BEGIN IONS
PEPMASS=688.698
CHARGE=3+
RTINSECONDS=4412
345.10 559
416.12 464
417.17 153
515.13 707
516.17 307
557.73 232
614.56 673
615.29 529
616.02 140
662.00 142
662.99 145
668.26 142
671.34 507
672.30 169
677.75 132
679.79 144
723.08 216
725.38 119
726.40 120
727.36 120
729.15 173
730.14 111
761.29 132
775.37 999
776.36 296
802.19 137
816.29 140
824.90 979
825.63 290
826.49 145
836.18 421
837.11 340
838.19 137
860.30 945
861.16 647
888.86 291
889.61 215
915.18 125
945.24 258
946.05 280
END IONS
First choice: LYGEFLINAQGEDVVAGIR (0.99)
Calculated mass: 2063.0688 Da; Matched intensity: 64%; Residues the ladder does not order: L1-L6, A9-Q10, G11-E12, D13-V14
Marked peaks: 345.10 y3 | 416.12 y4 | 515.13 y5 | 729.15 y7 | 915.18 y9 | 557.73 y11²⁺ | 614.56 y12²⁺ | 671.34 y13²⁺ | 723.08 b6 | 836.18 b7 | 668.26 b12²⁺ | 775.37 b14²⁺ | 824.90 b15²⁺ | 860.30 b16²⁺ | 888.86 b17²⁺ | 945.24 b18²⁺ | 417.17 y4 iso1 | 516.17 y5 iso1

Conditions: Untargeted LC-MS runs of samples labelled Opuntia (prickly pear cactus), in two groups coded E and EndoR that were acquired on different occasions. Enzyme used for proteolysis: trypsin. Which fragmentation method? CID. Fragment m/z values are accurate only to about 0.5.